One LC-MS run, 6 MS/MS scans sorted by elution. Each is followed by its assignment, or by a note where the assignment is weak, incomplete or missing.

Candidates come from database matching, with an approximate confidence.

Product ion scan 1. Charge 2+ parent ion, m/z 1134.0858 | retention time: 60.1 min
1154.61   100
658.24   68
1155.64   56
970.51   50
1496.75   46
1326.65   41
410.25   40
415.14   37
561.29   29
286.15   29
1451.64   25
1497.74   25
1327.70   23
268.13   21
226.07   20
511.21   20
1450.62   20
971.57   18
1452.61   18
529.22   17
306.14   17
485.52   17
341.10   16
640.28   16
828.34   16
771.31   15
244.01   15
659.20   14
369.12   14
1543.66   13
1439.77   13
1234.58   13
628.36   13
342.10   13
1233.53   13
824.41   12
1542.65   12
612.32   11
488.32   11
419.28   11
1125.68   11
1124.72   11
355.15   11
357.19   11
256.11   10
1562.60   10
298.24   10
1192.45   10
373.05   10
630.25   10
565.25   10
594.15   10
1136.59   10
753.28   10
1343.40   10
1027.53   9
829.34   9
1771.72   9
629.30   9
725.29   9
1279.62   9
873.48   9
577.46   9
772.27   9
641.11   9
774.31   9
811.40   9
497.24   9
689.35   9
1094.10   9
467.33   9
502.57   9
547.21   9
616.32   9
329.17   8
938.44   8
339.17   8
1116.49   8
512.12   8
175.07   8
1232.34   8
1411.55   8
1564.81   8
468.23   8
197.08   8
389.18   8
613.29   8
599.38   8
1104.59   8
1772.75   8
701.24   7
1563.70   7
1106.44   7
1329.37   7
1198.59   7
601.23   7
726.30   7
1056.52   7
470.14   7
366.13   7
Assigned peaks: y5 at 561.29, y6 +K at 689.35, y8 +PS at 873.48, y9 +P at 970.51, y11 +PS at 1154.61, y13 +GD at 1326.65, y14 +I at 1439.77, y15 +G at 1496.75, b3 +(fo)-VSA at 286.15, b4 +E at 415.14, b5 +N at 529.22, b6 +E at 658.24, b7 +I at 771.31, b8 +G at 828.34, y11-H2O at 1136.59, b2-H2O at 197.08, b3-H2O at 268.13, b5-H2O at 511.21, b6-H2O at 640.28, b7-H2O at 753.28, b8-NH3 at 811.40, b12-H2O at 1192.45, b13-H2O at 1279.62, a6 at 630.25, b6 iso1 at 659.20, b7 iso1 at 772.27, b8 iso1 at 829.34, y9 iso1 at 971.57, y11 iso1 at 1155.64, y13 iso1 at 1327.70, y15 iso1 at 1497.74
Plausible peptides:
1) (fo)-VSAENEIGIGDPSPPSKPVFAK, probability 0.85
2) none of these, probability 0.15
Precursor mass error: +3.9 ppm
Bonds covered: 12 of 21
Source protein: Titin (TTN, Q8WZ42)

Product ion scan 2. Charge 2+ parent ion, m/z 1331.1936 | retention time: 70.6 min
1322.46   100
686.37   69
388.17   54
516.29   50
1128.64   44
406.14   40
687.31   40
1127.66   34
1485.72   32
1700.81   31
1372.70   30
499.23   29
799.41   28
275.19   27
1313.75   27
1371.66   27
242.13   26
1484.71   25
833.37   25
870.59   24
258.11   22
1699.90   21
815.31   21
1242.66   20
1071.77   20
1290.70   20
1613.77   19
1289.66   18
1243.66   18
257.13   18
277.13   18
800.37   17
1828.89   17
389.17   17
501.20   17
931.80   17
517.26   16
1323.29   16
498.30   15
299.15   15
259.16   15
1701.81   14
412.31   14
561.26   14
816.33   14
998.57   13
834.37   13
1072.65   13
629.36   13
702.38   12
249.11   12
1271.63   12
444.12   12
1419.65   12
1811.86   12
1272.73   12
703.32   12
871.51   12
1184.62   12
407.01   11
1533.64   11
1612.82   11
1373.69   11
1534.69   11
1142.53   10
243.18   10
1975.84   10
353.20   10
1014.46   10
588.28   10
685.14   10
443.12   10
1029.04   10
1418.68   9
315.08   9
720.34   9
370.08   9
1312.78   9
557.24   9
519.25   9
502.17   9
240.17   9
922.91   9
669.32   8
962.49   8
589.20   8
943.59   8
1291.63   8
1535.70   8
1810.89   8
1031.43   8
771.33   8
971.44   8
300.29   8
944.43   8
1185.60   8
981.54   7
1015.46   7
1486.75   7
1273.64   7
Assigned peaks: y2 +QK at 275.19, y4 +QL at 516.29, y5 +I at 629.36, y6 +G at 686.37, y7 +L at 799.41, y8 +A at 870.59, y9 +Q at 998.57, y10 +E at 1127.66, y11 +D at 1242.66, y12 +E at 1371.66, y13 +I at 1484.71, y14 +K at 1612.82, y15 +S at 1699.90, y16 +Q(deam) at 1828.89, y17^2 +L at 971.44, y20^2 +ISN at 1128.64, b2 +EF at 277.13, b3 +E at 406.14, b4 +I at 519.25, b6 +SN at 720.34, b7 +L at 833.37, b8 +Q(deam) at 962.49, b11 +SKI at 1290.70, b12 +E at 1419.65, b17 at 1975.84, y2-H2O at 257.13, y2-NH3 at 258.11, y4-H2O at 498.30, y4-NH3 at 499.23, y6-NH3 at 669.32, y9-NH3 at 981.54, y16-H2O at 1810.89, b4-H2O at 501.20, b5-H2O at 588.28, b6-H2O at 702.38, b7-H2O at 815.31, b9-H2O at 1031.43, a2 at 249.11, y3 or b3-H2O at 388.17, precursor-H2O^2 at 1322.46, b3 iso1 at 407.01, y4 iso1 at 517.26, y6 iso1 at 687.31, y7 iso1 at 800.37, b7 iso1 at 834.37, y8 iso1 at 871.51, y11 iso1 at 1243.66, b11 iso1 at 1291.63
Plausible peptides:
1) EFEISNLQ(deam)SKIEDEQALGIQLQK, probability 0.85
2) none of these, probability 0.15
Precursor mass error: +6.8 ppm
Bonds covered: 18 of 22
Source protein: Myosin-2 (MYH2, Q9UKX2)

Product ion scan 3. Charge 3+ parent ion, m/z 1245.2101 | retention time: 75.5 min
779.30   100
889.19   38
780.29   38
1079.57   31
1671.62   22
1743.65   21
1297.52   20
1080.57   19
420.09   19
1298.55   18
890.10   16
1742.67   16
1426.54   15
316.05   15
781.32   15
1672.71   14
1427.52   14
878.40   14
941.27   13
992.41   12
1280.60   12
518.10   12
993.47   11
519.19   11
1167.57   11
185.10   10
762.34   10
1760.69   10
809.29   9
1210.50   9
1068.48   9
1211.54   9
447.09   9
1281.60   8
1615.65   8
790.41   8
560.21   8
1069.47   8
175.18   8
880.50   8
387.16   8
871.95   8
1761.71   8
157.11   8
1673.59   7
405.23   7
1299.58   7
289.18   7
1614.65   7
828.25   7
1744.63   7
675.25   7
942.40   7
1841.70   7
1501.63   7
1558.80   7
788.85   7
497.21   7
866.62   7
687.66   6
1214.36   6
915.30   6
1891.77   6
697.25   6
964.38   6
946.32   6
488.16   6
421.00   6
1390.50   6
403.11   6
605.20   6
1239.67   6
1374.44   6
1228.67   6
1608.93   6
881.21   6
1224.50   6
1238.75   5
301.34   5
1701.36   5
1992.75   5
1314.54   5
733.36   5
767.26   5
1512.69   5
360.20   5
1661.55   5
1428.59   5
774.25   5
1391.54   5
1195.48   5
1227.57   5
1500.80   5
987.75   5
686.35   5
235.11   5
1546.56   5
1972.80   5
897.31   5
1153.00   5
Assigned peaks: y1 +R at 175.18, y2 +N at 289.18, y3 +M at 420.09, y4 +V at 519.19, y6 +PY at 779.30, y7 +V at 878.40, y8^2 +N(deam) at 497.21, y11 +SMS at 1298.55, y12 +E at 1427.52, y14 +GM at 1615.65, y16 +AG at 1743.65, b2 +AI at 185.10, b3 +M at 316.05, b4 +M at 447.09, b5 +A at 518.10, b6 +S at 605.20, b7 +Q at 733.36, b11 at 1224.50, b14 +GHQ at 1546.56, b15 +D at 1661.55, b16 +V at 1760.69, b17 +M at 1891.77, b17^2 at 946.32, y3-NH3 at 403.11, y6-NH3 at 762.34, b9-H2O at 915.30, b16-H2O at 1742.67, b18-H2O at 1972.80, b21-H2O^2 at 1079.57, a13 at 1390.50, y3 iso1 at 421.00, y6 iso1 at 780.29, y11 iso1 at 1299.58, y16 iso1 at 1744.63, b16 iso1 at 1761.71
Plausible peptides:
1) AIMMASQSLMC(cam)GHQDVMVAGGMESMSN(deam)VPYVMNR, probability 0.45
2) AIMMASQSLMC(cam)GHQDVMVAGGMESMSNVPYVMNR at M+1, probability 0.45
Source protein: Acetyl-CoA acetyltransferase, mitochondrial (ACAT1, P24752)

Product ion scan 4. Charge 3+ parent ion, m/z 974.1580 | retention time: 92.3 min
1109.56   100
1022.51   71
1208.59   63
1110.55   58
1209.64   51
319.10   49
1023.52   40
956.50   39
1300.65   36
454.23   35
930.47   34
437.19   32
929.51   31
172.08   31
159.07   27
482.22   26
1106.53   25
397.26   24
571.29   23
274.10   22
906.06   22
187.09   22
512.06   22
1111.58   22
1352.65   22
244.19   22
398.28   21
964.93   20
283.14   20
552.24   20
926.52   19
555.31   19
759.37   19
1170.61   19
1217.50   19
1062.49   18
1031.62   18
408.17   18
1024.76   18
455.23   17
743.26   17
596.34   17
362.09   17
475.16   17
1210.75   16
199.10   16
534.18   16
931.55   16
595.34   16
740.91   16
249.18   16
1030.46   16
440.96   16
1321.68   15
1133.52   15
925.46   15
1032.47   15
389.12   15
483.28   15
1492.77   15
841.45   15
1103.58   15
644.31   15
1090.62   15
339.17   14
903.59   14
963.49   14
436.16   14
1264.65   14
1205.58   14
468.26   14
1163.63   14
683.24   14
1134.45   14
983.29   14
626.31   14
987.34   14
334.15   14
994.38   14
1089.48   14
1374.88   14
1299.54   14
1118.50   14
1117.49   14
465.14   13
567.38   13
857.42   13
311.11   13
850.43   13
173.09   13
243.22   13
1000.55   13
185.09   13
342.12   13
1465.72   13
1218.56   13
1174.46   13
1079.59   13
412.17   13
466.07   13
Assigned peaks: y3 +HLK at 397.26, y4 +A at 468.26, y5 +Q at 596.34, y8 +SEI at 925.46, y9 +P at 1022.51, y10 +S at 1109.56, y10^2 at 555.31, y11 +V at 1208.59, y12 +I at 1321.68, y14 +GN at 1492.77, y20^2 at 1089.48, y24^2 at 1374.88, b2 +GN at 172.08, b3 +F at 319.10, b4 +Y at 482.22, b5 +I at 595.34, b7 +FD at 857.42, b8 +V at 956.50, b16^2 at 906.06, b4-NH3 at 465.14, a4 at 454.23, y9 iso1 at 1023.52, y10 iso1 at 1110.55, y11 iso1 at 1209.64
Plausible peptides:
1) GNFYIFDVLDQDGNIVSPSEIQAHLK at M+1, probability 0.80
2) GNFYIFDVLDQ(deam)DGNIVSPSEIQAHLK, probability 0.05
Source protein: Carnitine O-palmitoyltransferase 2, mitochondrial (CPT2, P23786)

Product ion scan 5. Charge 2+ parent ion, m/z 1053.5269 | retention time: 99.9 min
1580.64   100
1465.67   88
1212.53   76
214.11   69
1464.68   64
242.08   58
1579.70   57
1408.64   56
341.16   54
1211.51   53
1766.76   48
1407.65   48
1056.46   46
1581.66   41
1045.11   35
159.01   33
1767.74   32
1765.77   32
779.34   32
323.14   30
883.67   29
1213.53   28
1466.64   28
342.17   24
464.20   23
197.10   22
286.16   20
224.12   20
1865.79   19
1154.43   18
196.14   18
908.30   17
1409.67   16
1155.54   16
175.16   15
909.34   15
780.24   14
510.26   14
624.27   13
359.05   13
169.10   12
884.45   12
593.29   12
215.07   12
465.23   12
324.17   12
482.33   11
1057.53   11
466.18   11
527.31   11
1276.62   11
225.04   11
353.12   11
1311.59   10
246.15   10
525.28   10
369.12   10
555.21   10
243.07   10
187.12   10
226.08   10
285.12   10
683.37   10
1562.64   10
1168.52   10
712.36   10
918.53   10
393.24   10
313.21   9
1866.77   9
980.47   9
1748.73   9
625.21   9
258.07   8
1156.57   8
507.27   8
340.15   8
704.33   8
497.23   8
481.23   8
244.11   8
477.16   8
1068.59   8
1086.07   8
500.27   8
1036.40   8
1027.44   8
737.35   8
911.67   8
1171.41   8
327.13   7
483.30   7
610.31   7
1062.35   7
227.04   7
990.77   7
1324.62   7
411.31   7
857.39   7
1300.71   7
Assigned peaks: y1 +R at 175.16, y2 +A at 246.15, y3 +F at 393.24, y4 +A at 464.20, y5 +E at 593.29, y6 +W at 779.34, y7 +E at 908.30, y9 +VF at 1154.43, y10 +G at 1211.51, y12 +PV at 1407.65, y12^2 at 704.33, y13 +G at 1464.68, y14 +N(deam) at 1579.70, y15 +W at 1765.77, y15^2 at 883.67, b2 +QI at 242.08, b3 +V at 341.16, b4 +W at 527.31, y14-NH3 at 1562.64, y15-NH3 at 1748.73, b2-H2O at 224.12, b3-H2O at 323.14, b4-NH3 at 510.26, b5-H2O at 624.27, a2 at 214.11, a3 at 313.21, imm(W) at 159.01, y6 iso1 at 780.24, y9 iso1 at 1155.54
Plausible peptides:
1) QIVWN(deam)GPVGVFEWEAFAR, probability 0.90
Precursor mass error: +1.0 ppm
Bonds covered: 14 of 17
Source protein: Phosphoglycerate kinase 1 (PGK1, P00558)

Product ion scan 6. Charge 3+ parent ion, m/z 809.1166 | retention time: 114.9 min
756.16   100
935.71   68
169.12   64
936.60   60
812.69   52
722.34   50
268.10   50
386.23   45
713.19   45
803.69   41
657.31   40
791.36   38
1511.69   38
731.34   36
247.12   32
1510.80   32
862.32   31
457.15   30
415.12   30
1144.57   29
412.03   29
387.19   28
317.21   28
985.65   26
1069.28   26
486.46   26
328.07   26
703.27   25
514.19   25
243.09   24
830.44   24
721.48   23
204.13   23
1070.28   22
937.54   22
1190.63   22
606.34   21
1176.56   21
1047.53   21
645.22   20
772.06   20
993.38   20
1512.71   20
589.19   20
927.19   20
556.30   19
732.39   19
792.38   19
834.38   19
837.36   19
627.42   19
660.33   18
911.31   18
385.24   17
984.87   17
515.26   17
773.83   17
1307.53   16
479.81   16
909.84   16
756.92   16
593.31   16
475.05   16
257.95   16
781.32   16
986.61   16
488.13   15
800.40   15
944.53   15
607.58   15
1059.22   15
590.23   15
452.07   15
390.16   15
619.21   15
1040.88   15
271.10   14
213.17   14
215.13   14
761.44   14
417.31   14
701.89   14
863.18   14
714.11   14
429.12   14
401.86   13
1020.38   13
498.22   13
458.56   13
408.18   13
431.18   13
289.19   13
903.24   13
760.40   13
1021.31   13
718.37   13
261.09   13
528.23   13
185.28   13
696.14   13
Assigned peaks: y2 +GK at 204.13, y3 +L at 317.21, y5 +FE at 593.31, y6 +Q at 721.48, y7 +I at 834.38, y9 +NV at 1047.53, y13 at 1510.80, y13^2 at 756.16, y14^2 +L at 812.69, y15^2 +V at 862.32, y16^2 +F at 935.71, y19^2 +PAV at 1069.28, y19^3 at 713.19, b2 +(fo)-LF at 289.19, b3 +P at 386.23, b4 +A at 457.15, b5 +V at 556.30, b2-H2O at 271.10, a2 at 261.09, y11^2 or y17^3 at 657.31, b6 or y6-H2O at 703.27
Plausible peptides:
1) (fo)-LFPAVFVLPTHQNVIQFELGK, probability 0.90
Precursor mass error: +3.1 ppm
Bonds covered: 13 of 20
Source protein: Ryanodine receptor 1 (RYR1, P21817)

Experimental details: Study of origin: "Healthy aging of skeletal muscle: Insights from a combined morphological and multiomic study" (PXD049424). Taxon: Homo sapiens. Label-free proteomic profiling of healthy human skeletal muscle biopsies from two groups, to describe molecular differences in muscle under physiological conditions. The proteomes of the two groups were compared as part of a combined morphological, transcriptomic and proteomic study. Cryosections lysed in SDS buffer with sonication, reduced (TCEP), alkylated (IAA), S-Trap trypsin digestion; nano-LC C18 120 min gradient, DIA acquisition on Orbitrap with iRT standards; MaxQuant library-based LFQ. Recorded for this sample: material: skeletal muscle biopsy; clinical group: healthy (no neuromuscular disorder); extract: whole tissue protein lysate, tryptic digest. Protein digestion was performed with trypsin. Spectra were acquired by HCD fragmentation; the instrument was Orbitrap Fusion Lumos. The fragment scans are low resolution (about ±0.5 m/z).